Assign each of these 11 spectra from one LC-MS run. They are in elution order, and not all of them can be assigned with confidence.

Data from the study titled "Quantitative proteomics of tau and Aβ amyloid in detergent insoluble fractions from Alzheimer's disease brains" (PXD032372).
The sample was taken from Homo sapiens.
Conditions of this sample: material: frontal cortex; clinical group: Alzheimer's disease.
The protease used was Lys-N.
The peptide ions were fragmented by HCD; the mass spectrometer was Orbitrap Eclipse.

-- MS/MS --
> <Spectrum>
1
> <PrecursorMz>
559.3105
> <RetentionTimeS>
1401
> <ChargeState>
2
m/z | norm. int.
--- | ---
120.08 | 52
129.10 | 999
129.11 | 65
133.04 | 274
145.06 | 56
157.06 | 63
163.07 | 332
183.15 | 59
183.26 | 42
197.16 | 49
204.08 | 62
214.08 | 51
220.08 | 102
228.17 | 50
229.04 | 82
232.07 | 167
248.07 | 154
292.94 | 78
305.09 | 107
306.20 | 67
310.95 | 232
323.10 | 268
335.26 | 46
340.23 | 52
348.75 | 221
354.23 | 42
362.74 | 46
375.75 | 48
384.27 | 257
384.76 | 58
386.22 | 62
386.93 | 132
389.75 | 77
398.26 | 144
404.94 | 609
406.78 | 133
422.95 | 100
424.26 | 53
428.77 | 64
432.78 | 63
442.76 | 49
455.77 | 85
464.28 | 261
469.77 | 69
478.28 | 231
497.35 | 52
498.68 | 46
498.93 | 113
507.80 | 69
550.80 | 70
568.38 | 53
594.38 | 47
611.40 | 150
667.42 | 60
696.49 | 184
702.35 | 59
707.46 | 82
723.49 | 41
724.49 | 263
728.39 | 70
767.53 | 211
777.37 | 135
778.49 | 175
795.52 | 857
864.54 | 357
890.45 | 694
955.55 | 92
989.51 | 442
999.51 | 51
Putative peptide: KVIRNIAC(+57.02)SG (firm, 99%)
Modifications: carbamidomethylation on C8
Chemical formula: C46H84N16O14S
Error: -0.8 ppm
Intensity explained: 52%
Bond coverage: 8 of 9
Protein's organism: Homo sapiens
Fragment annotation: [(129.11, "immonium R"), (133.04, "immonium C(cam)"), (145.06, "y2-H2O"), (163.07, "y2"), (204.08, "AC(+57.02)-CO internal"), (220.08, "C(+57.02)S-CO internal"), (228.17, "b2"), (232.07, "AC(+57.02) internal"), (248.07, "C(+57.02)S internal"), (305.09, "y3-H2O"), (306.20, "b5++"), (323.10, "y3"), (354.23, "b6-NH3++"), (362.74, "b6++"), (389.75, "b7-NH3++"), (398.26, "b7++"), (469.77, "b8-NH3++"), (478.28, "b8++"), (497.35, "b4"), (550.80, "p-NH3++"), (594.38, "b5-NH3"), (611.40, "b5"), (696.49, "a6"), (707.46, "b6-NH3"), (724.49, "b6"), (777.37, "y7"), (778.49, "b7-NH3"), (795.52, "b7"), (890.45, "y8"), (955.55, "b8"), (989.51, "y9")]

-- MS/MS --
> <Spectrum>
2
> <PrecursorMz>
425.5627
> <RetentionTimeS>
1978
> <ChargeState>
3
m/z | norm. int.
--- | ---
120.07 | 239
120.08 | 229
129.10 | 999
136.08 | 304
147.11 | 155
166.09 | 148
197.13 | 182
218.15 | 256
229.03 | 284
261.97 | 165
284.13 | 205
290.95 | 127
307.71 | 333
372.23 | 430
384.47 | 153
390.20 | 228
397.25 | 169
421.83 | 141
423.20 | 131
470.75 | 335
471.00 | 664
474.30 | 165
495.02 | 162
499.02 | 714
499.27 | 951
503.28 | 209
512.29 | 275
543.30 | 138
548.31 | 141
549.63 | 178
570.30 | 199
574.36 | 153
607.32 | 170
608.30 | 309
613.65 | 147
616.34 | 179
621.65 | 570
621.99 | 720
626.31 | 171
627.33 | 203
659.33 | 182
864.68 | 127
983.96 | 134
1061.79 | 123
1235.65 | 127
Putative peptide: KPNTAM(+15.99)LLGDAK (good, 90%)
Modifications: oxidation on M6
Chemical formula: C54H95N15O18S
Error: -2.9 ppm
Intensity explained: 19%
Bond coverage: 6 of 11
Protein's organism: Homo sapiens
Fragment annotation: [(129.10, "y1-H2O"), (147.11, "y1"), (218.15, "y2"), (390.20, "y4"), (503.28, "y5"), (512.29, "b5"), (659.33, "b6")]

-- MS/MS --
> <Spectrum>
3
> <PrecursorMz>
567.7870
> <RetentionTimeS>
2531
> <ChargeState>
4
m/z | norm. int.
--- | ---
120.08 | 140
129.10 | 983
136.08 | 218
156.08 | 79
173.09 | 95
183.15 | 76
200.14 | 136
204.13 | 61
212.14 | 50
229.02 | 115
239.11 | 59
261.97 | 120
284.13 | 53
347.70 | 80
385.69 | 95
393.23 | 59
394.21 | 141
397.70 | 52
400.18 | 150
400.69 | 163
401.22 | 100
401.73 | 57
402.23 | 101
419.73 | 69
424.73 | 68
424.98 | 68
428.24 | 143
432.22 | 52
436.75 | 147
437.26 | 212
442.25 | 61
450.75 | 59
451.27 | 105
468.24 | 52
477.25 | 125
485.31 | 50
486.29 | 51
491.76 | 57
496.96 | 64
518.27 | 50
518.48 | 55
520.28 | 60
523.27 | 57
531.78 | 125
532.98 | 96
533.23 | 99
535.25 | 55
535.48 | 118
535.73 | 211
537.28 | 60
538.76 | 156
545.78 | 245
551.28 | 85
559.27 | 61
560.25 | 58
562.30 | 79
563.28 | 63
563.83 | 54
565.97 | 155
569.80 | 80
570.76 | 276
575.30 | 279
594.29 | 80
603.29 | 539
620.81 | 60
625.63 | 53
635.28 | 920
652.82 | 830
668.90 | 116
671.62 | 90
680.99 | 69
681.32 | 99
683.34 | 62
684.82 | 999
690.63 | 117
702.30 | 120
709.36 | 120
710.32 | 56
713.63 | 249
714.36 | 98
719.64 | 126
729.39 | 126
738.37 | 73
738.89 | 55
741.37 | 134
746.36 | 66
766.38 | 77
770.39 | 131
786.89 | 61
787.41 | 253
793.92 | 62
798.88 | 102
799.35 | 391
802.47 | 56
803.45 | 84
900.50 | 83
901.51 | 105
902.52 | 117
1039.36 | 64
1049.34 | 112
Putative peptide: KVKEGMNIVEAM(+15.99)ERFGSRNG (good, 90%)
Modifications: oxidation on M12
Chemical formula: C94H158N30O31S2
Error: +1.7 ppm
Intensity explained: 37%
Bond coverage: 8 of 19
Protein's organism: Homo sapiens
Fragment annotation: [(120.08, "immonium F"), (385.69, "b7-NH3++"), (394.21, "b7++"), (442.25, "b8-NH3++"), (450.75, "b8++"), (485.31, "b4"), (535.25, "y9++"), (538.76, "y10-CH4SO++"), (563.28, "p-H2O++++"), (570.76, "y10++"), (603.29, "y11-CH4SO++"), (635.28, "y11++"), (652.82, "y12-CH4SO++"), (680.99, "y18+++"), (684.82, "y12++"), (709.36, "y13-CH4SO++"), (738.37, "b13++"), (741.37, "y13++"), (770.39, "b7-NH3"), (787.41, "b7"), (900.50, "b8")]

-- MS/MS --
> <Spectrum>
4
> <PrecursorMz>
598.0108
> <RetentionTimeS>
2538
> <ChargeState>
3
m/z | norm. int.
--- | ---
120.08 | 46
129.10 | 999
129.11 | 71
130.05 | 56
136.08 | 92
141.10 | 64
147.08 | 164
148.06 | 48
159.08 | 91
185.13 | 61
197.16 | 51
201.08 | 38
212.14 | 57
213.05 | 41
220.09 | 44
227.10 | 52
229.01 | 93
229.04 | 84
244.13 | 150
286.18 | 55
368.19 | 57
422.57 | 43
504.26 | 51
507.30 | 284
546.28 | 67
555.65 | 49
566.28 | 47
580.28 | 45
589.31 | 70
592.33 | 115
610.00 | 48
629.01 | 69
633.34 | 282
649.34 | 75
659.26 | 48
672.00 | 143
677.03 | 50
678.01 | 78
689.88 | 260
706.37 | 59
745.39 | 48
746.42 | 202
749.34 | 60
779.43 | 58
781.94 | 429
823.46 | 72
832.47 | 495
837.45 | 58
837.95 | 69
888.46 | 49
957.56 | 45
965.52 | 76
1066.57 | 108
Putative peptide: KTALIHDGLARGIREAA (good, 90%)
Modifications: none
Chemical formula: C77H134N26O23
Error: -0.5 ppm
Intensity explained: 38%
Bond coverage: 6 of 16
Protein's organism: Homo sapiens
Fragment annotation: [(129.11, "immonium R"), (212.14, "b2-H2O"), (286.18, "TAL internal"), (507.30, "y10++"), (592.33, "p-NH3+++"), (633.34, "y12++"), (689.88, "y13++"), (746.42, "y14++"), (781.94, "y15++"), (823.46, "y16-H2O++"), (832.47, "y16++")]

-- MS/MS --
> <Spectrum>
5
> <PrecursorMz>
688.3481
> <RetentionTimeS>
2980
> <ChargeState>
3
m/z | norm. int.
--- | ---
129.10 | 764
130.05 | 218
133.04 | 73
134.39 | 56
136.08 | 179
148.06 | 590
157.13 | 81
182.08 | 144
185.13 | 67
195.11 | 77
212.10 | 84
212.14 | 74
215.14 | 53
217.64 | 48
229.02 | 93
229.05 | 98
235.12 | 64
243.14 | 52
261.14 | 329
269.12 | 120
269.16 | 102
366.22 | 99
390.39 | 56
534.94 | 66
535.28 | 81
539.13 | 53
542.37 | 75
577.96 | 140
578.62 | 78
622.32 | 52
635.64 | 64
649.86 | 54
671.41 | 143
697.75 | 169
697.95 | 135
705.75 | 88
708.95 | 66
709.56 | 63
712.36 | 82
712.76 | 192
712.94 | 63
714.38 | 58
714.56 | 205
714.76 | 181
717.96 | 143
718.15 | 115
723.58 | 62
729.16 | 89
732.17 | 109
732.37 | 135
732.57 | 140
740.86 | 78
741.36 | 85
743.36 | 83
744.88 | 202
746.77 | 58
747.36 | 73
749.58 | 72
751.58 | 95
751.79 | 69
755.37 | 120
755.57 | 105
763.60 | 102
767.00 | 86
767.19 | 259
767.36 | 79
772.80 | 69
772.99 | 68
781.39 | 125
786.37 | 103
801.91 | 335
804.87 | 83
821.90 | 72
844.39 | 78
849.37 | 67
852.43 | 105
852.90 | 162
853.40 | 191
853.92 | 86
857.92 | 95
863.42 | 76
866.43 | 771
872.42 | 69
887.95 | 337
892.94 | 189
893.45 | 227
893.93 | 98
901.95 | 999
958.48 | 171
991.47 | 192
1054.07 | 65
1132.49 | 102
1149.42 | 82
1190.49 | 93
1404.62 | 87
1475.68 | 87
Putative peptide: KAKTLEIEAC(+57.02)RGMNEALE (good, 90%)
Modifications: carbamidomethylation on C10
Chemical formula: C85H147N25O30S2
Error: +1.8 ppm
Intensity explained: 35%
Bond coverage: 8 of 17
Protein's organism: Homo sapiens
Fragment annotation: [(130.05, "y1-H2O"), (133.04, "immonium C(cam)"), (148.06, "y1"), (215.14, "b4++"), (243.14, "y2-H2O"), (261.14, "y2"), (542.37, "b5"), (671.41, "b6"), (744.88, "b13++"), (801.91, "b14++"), (857.92, "b15-NH3++"), (866.43, "b15++"), (892.94, "b16-H2O++"), (893.45, "b16-NH3++"), (901.95, "b16++"), (958.48, "b17++"), (1132.49, "y10-H2O")]

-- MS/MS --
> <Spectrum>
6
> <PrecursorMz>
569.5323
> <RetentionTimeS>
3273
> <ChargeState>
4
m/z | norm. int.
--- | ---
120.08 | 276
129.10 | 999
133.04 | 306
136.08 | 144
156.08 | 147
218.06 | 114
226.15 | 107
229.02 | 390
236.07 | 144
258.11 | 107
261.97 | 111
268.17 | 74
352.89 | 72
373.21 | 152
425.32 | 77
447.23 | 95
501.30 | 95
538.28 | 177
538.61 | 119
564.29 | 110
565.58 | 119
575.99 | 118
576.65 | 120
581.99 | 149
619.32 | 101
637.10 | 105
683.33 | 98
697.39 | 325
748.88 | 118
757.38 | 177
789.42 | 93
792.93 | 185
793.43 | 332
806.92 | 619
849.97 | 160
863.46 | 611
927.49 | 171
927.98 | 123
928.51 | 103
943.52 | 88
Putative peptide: KSMQNHAAVFRVGSVLQEGC(+57.02)G (good, 90%)
Modifications: carbamidomethylation on C20
Chemical formula: C95H155N31O30S2
Error: +0.1 ppm
Intensity explained: 37%
Bond coverage: 5 of 20
Protein's organism: Homo sapiens
Fragment annotation: [(120.08, "immonium F"), (133.04, "immonium C(cam)"), (218.06, "y2-H2O"), (236.07, "y2"), (538.28, "b15+++"), (575.99, "b16+++"), (748.88, "b14-NH3++"), (757.38, "b14++"), (806.92, "b15++"), (863.46, "b16++"), (927.49, "b17++")]

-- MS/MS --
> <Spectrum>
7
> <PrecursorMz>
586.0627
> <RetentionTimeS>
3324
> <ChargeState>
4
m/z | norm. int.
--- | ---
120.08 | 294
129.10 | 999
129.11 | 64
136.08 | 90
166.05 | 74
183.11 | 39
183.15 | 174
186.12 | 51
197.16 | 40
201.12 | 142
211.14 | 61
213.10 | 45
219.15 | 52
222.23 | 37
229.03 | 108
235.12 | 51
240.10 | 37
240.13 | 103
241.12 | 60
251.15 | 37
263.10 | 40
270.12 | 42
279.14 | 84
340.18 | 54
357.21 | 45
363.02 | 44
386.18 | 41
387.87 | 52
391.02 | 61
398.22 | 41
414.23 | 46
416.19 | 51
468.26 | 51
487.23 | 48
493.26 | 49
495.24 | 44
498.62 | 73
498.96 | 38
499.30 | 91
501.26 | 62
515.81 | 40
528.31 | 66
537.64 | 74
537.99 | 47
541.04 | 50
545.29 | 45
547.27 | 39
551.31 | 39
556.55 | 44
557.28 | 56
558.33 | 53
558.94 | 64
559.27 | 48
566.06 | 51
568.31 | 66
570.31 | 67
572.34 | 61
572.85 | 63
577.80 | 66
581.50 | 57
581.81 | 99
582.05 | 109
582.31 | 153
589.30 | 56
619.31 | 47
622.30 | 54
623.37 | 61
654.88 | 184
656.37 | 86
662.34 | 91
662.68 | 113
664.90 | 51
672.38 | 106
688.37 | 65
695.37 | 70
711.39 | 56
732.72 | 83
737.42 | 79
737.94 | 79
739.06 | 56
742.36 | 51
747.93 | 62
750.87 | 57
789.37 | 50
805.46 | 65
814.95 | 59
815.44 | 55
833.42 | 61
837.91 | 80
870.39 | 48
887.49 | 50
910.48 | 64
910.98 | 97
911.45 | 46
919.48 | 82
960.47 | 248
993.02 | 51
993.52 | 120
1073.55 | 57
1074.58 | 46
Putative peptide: KEVFDNDGKPRVDILKAHLM(+15.99) (firm, 99%)
Modifications: oxidation on M20
Chemical formula: C103H169N29O31S
Error: -1.8 ppm
Intensity explained: 25%
Bond coverage: 11 of 19
Protein's organism: Homo sapiens
Fragment annotation: [(120.08, "immonium F"), (129.11, "immonium R"), (166.05, "y1"), (240.13, "b2-H2O"), (241.12, "b2-NH3"), (279.14, "y2"), (340.18, "b3-NH3"), (357.21, "b3"), (416.19, "y3"), (487.23, "y4"), (498.62, "y13+++"), (581.81, "p-NH3++++"), (619.31, "b5"), (654.88, "y11++"), (662.34, "y17+++"), (688.37, "b18+++"), (695.37, "y18+++"), (711.39, "y6-NH3"), (742.36, "b13-NH3++"), (750.87, "b13++"), (910.48, "y16-H2O++"), (910.98, "y16-NH3++"), (919.48, "y16++"), (993.02, "y17++")]

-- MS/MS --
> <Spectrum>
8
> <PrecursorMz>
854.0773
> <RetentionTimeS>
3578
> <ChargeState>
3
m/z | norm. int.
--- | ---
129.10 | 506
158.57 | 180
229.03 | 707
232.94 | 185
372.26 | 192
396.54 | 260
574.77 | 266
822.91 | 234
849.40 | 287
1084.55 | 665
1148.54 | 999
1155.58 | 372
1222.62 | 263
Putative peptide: KNVASGGGGVGDGVQEPTTGNWRGM(+15.99)L (tentative, 60%)
Fragment annotation: [(574.77, "y10++"), (849.40, "y7"), (1084.55, "y10-CH4SO"), (1148.54, "y10"), (1155.58, "b14")]

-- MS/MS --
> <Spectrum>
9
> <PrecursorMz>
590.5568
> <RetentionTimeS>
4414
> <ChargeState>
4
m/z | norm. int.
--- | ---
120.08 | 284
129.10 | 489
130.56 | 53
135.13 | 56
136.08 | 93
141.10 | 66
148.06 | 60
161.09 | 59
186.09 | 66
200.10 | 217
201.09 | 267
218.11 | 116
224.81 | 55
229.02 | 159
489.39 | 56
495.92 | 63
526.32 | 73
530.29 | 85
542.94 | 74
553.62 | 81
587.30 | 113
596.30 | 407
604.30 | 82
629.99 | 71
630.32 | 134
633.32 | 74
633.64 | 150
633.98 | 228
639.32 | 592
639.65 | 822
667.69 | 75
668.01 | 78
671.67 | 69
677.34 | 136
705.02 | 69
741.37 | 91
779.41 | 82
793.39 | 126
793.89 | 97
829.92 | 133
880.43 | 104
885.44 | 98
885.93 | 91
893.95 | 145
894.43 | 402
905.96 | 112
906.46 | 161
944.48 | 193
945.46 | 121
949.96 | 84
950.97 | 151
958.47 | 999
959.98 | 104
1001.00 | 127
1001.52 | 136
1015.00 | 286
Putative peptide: KSDSYPRFIRSSAYQELLQA (good, 90%)
Modifications: none
Chemical formula: C105H163N29O33
Error: +0.5 ppm
Intensity explained: 48%
Bond coverage: 5 of 19
Protein's organism: Homo sapiens
Fragment annotation: [(120.08, "immonium F"), (136.08, "immonium Y"), (200.10, "y2-H2O"), (201.09, "y2-NH3"), (218.11, "y2"), (553.62, "b14+++"), (596.30, "b15+++"), (639.32, "b16+++"), (639.65, "b16+++ isotope"), (829.92, "b14++"), (893.95, "b15++"), (949.96, "b16-NH3++"), (958.47, "b16++"), (1015.00, "b17++")]

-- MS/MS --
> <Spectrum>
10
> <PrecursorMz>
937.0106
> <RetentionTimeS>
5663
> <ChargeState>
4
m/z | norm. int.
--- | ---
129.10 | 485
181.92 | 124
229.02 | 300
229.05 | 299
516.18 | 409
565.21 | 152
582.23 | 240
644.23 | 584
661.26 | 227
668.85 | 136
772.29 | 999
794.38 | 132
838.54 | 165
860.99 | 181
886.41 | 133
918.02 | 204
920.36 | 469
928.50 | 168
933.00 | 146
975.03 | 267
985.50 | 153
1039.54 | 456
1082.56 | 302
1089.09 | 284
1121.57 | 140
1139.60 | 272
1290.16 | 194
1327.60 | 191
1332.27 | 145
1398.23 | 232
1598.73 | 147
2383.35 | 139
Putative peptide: KAIAKGVGIISEGNETVEDIAARLNIPVSQVNPRDA (tentative, 60%)
Fragment annotation: [(838.54, "b9"), (860.99, "y16++"), (975.03, "y18++"), (985.50, "y9"), (1039.54, "y19++"), (1082.56, "y10"), (1089.09, "y20++"), (1139.60, "y21++")]

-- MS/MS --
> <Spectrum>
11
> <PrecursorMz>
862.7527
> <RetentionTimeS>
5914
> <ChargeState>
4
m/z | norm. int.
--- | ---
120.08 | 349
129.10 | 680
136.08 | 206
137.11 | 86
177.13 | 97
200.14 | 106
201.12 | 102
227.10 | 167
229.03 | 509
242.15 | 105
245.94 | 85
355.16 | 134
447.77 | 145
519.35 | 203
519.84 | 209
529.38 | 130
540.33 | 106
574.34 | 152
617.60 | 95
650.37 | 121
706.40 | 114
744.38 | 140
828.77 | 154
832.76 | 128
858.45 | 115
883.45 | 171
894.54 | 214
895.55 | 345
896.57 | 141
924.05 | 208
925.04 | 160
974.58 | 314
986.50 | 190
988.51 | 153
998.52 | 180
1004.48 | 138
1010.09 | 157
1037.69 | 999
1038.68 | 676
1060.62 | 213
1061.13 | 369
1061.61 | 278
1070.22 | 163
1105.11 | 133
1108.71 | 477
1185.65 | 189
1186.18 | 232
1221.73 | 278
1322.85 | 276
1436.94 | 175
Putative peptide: KKPEIAQVIASYTATGPEQLTLAPGQLILIRK (good, 90%)
Modifications: none
Chemical formula: C157H267N41O45
Error: -1.4 ppm
Intensity explained: 51%
Bond coverage: 12 of 31
Protein's organism: Homo sapiens
Fragment annotation: [(129.10, "b2++"), (136.08, "immonium Y"), (177.13, "y4+++"), (200.14, "y3-NH3++"), (227.10, "PE internal"), (242.15, "b4++"), (355.16, "PEQ internal"), (447.77, "b8++"), (519.35, "y9++"), (529.38, "y4"), (574.34, "b11-H2O++"), (706.40, "b13-H2O++"), (894.54, "b8"), (895.55, "y16++"), (924.05, "y17++"), (974.58, "y18++"), (998.52, "b19-NH3++"), (1010.09, "y19++"), (1037.69, "y9"), (1060.62, "y20++"), (1105.11, "b21-H2O++"), (1108.71, "y10"), (1322.85, "y12")]